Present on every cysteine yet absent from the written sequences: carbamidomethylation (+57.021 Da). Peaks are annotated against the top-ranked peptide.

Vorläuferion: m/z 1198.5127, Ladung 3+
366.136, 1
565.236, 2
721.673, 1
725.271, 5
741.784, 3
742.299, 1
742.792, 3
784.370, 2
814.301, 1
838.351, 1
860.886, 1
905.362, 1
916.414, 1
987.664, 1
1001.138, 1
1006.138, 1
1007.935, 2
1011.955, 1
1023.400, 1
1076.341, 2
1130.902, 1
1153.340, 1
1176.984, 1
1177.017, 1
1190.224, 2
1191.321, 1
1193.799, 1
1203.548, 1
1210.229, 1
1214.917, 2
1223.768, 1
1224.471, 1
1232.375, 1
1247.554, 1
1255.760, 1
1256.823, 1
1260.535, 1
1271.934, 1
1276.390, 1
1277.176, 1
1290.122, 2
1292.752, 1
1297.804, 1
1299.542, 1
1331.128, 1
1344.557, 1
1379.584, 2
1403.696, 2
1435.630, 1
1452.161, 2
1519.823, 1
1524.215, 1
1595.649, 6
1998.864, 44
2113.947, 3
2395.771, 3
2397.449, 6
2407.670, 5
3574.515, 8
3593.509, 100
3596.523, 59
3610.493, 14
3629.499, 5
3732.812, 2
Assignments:
565.236  y5
725.271  y6
838.351  y7
1998.864  y17
784.370  b8
741.784  b13^2+
1595.649  b14
3593.509  precursor
Best candidate: SGHGQVAFMCYDEIPPSEMQSYQLLCMDGSR
Match confidence: low, 60%
Other contenders: none

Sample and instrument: For digestion, trypsin was used. Mass spectrometer used: timsTOF Pro.